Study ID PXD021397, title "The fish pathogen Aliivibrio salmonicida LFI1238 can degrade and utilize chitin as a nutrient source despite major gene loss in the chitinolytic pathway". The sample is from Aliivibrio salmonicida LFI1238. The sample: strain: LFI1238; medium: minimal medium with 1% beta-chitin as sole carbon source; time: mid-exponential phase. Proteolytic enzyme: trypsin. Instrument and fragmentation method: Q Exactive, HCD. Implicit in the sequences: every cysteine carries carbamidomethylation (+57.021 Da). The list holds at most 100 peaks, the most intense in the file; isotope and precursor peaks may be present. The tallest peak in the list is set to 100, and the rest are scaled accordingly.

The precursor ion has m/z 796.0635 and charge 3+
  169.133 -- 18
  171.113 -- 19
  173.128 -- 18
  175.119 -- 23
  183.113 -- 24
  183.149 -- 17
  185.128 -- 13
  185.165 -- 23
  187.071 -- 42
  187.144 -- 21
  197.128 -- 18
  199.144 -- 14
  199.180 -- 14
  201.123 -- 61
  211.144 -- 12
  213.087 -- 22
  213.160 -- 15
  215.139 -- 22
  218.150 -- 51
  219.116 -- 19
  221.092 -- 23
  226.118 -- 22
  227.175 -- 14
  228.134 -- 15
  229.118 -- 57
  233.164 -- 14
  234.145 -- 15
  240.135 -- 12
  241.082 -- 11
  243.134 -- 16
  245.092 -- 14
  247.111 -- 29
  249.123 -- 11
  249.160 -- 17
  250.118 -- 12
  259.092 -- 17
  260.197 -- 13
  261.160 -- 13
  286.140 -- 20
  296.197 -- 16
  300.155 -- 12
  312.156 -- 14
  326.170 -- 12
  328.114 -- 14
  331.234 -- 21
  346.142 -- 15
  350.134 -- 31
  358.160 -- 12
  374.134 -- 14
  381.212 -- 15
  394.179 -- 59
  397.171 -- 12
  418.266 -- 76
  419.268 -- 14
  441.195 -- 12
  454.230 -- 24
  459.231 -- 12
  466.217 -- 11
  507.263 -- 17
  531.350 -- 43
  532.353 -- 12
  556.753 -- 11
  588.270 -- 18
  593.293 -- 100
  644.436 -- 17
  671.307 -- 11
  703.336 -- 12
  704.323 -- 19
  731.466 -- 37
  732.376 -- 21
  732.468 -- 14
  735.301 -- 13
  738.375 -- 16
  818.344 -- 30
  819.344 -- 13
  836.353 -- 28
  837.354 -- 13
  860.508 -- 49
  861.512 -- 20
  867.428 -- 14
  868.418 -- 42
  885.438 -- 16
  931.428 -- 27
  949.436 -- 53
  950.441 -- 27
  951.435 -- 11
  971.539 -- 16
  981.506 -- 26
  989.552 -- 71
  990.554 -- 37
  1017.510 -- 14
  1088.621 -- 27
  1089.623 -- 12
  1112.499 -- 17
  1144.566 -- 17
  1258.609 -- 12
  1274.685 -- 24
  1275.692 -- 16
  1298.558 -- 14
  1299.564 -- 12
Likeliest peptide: M(ox)PTM(ox)IETLYGEVEESILSIAK
Estimated probability: 0.99
Calculated mass: 2385.1695 Da; Precursor error: -0.4 ppm; Matched intensity: 45%; Organism: Aliivibrio salmonicida; Stretches of unproven order: M1-P2, M4-E6, G10-E11, A20-K21
Fragment annotation: y2-NH3 = 201.123 | y2 = 218.150 | b2 = 245.092 | int(GEV) = 286.140 | y3 = 331.234 | b3 = 346.142 | int(YGE) = 350.134 | int(EVE) = 358.160 | y4 = 418.266 | y4 M+1 = 419.268 | y5 = 531.350 | y5 M+1 = 532.353 | int(PTM(ox)IE) = 588.270 | y6 = 644.436 | b6-CH4SO = 671.307 | y7 = 731.466 | y7 M+1 = 732.468 | b6 = 735.301 | b7-H2O = 818.344 | b7-H2O M+1 = 819.344 | b7 = 836.353 | b7 M+1 = 837.354 | y8 = 860.508 | y8 M+1 = 861.512 | b8-CH4SO = 885.438 | b8-H2O = 931.428 | b8 = 949.436 | b8 M+1 = 950.441 | y9-H2O = 971.539 | y9 = 989.552 | y9 M+1 = 990.554 | y10 = 1088.621 | y10 M+1 = 1089.623 | b9 = 1112.499 | y12 = 1274.685 | y12 M+1 = 1275.692 | b11 = 1298.558 | b11 M+1 = 1299.564
Probable second peptide in the scan: M(ox)VFLPGALDGLNYLFQPDFSK, 3+, precursor 796.74. Ions: y2 = 234.145 | b2 = 247.111 | y3 = 381.212 | b3 = 394.179 | b4 = 507.263 | y5 = 593.293 | b7 = 732.376 | y7 = 868.418 | y8 = 981.506 | b10 = 1017.510 | y9 = 1144.566 | y10 = 1258.609